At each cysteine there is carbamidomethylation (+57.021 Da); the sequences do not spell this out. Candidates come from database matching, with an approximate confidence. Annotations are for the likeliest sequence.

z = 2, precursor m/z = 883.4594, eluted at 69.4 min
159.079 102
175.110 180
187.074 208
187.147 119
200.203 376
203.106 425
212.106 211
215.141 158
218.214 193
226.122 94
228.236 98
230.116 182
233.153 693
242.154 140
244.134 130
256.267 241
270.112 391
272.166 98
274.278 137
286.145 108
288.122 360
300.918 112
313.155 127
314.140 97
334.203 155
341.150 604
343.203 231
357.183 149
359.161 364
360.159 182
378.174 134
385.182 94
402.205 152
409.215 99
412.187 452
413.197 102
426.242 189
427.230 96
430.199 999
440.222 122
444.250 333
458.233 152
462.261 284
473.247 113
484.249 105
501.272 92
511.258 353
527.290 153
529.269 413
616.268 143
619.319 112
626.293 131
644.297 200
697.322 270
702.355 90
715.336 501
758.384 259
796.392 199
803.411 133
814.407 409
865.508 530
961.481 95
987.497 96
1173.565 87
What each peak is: y2 233.153; y3 334.203; y4 462.261; b2 187.074; b3 288.122; b4 359.161; b5 430.199; b6 529.269; b7 644.297; b8 715.336; b9 814.407; b10 961.481; y2-18 215.141; y4-18 444.250; b3-18 270.112; b4-18 341.150; b5-18 412.187; b6-18 511.258; b7-18 626.293; b8-18 697.322; b9-18 796.392; b12-18 1173.565; a2 159.079; a5 402.205; a6 501.272; internal TT-28 175.110; internal TT 203.106; internal QT-18 212.106; internal ATA-18 226.122; internal QT 230.116; internal IQ 242.154; internal ATA 244.134; internal AVD 286.145; internal TIQ 343.203; internal AAVD 357.183; internal FET-18 360.159; internal FET 378.174
Candidate: DATAAVDAVFETIQTTL
ID confidence: 99%
Mods: none
Matched intensity: 71%
Bond coverage: 12 of 16
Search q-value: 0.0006
Protein: DNA-binding protein HU (RAK27_17515, A0AAW9KA31)
Residues: 21-37
Taxon: Carnobacterium maltaromaticum
Neutral mass: 1764.904 Da
Order not fixed by the main ion series: D1-A2, E11-I13, T16-L17

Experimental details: Sample details: material: bacterial cells; medium: meat simulation medium; time: exponential growth phase. The proteins had been digested by trypsin. Note that the data were acquired on Q Exactive HF-X with HCD fragmentation.